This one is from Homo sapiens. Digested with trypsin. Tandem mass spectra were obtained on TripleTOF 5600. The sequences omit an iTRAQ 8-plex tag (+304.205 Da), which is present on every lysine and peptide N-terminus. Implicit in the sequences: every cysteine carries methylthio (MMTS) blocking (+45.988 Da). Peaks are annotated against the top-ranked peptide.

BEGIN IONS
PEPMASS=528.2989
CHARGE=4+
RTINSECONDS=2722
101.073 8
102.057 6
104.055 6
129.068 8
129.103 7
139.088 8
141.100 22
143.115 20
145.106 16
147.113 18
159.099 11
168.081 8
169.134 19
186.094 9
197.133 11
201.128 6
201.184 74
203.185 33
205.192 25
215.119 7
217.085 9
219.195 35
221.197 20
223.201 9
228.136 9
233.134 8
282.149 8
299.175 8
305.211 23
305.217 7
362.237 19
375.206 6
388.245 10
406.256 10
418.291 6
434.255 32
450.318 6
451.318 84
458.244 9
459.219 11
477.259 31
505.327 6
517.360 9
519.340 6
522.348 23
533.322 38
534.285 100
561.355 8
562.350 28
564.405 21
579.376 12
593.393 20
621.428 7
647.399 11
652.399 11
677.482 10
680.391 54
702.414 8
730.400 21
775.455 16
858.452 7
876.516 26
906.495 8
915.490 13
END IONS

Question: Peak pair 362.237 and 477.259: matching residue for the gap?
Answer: Spacing 115.022 -> aspartate (D), residue mass 115.027.

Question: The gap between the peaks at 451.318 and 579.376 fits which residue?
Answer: Peak-to-peak difference 128.058; matches glutamine (Q), residue mass 128.059.

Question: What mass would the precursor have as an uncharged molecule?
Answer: 2109.166 Da. Working: subtract the proton mass 1.00728 from the m/z, then multiply by 4.

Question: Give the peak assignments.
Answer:
451.318 y1 +K
579.376 y2 +Q
362.237 b1 +G
477.259 b2 +D
534.285 b3 +G
730.400 b5 +PV
858.452 b6 +Q
915.490 b7 +G
562.350 y2-NH3
305.211 intact tag

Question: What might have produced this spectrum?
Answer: GDGPVQGIINFEQK - confident

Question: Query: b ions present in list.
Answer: b1, b2, b3, b5, b6 and b7.